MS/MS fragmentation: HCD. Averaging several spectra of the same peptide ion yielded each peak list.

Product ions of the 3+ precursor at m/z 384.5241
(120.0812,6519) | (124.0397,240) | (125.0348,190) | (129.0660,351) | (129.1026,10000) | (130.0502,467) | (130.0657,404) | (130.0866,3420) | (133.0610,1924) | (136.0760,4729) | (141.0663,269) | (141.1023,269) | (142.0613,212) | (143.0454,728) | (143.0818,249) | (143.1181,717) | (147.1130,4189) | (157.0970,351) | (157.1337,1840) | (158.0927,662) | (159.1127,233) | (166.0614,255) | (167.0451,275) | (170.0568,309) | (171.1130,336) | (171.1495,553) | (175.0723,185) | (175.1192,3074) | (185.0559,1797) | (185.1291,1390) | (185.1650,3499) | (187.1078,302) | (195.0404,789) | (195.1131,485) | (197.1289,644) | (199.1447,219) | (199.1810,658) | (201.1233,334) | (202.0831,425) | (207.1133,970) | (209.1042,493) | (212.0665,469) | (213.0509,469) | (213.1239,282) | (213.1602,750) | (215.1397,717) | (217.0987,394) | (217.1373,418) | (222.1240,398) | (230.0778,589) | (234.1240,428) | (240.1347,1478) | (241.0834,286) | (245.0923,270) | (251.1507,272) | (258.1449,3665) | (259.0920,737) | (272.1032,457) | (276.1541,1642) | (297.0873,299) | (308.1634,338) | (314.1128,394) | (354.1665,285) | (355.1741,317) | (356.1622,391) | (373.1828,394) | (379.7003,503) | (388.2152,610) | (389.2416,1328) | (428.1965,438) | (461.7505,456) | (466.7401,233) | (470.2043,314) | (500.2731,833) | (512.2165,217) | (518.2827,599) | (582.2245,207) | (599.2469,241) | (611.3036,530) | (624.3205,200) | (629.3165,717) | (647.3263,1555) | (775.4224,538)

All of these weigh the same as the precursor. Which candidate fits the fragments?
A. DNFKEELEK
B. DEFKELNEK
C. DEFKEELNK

Option: A; peptide: DNFKEELEK. b and y ions matched: 9 for A, 2 for B and 1 for C.

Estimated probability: 0.99
Identified fragments: y1-H2O (129.1026); F immonium (120.0812); y1 (147.1130); y2-H2O (258.1449); y1-NH3 (130.0866); y2 (276.1541); y5 (647.3263); y3 (389.2416); y4-H2O (500.2731); y5-H2O (629.3165); y6²⁺ (388.2152); y4 (518.2827); b2 (230.0778); y6 (775.4224); y6-NH3²⁺ (379.7003); b2-H2O (212.0665); b2-NH3 (213.0509); y7²⁺ (461.7505); a2 (202.0831); y2-NH3²⁺ (130.0657); y7³⁺ (308.1634)